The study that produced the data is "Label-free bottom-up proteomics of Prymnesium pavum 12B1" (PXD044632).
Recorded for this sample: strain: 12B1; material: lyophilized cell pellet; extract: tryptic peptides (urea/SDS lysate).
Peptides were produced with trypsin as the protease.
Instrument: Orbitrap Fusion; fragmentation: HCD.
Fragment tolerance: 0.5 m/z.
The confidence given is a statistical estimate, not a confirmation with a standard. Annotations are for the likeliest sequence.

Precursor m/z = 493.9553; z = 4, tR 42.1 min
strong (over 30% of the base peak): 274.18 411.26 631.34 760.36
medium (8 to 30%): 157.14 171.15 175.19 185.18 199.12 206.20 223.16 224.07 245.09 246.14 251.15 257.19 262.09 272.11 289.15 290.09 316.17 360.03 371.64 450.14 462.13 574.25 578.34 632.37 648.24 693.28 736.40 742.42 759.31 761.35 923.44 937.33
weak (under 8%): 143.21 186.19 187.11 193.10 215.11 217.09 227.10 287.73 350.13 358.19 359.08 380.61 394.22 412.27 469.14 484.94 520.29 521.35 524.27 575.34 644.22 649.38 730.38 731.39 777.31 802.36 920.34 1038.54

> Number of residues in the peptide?
15 residues long.

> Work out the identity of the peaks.
175.19  y1
274.18  y2
411.26  y3
206.20  y3++
574.25  y4
287.73  y4++
631.34  y5
316.17  y5++
760.36  y6
923.44  y7
462.13  y7++
1038.54  y8
157.14  y1-H2O
257.19  y2-NH3
394.22  y3-NH3
742.42  y6-H2O
412.27  y3 isotope
632.37  y5 isotope
761.35  y6 isotope

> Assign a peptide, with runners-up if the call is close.
LC(cam)EC(cam)KDEDYEGYHVR
P(correct): 0.99
Alternatives: n/a

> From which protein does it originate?
Malonyl-CoA:ACP transacylase (MAT) domain-containing protein (AB1Y20_014142, A0AB34IFB6), residues 43 to 57.

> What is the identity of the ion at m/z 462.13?
m/z 462.13 represents y7++, namely the last 7 residues (YEGYHVR), charge 2+.

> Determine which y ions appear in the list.
y1, y2, y3, y4, y5, y6, y7 and y8.

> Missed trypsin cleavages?
Yes: after K5 (1 in all).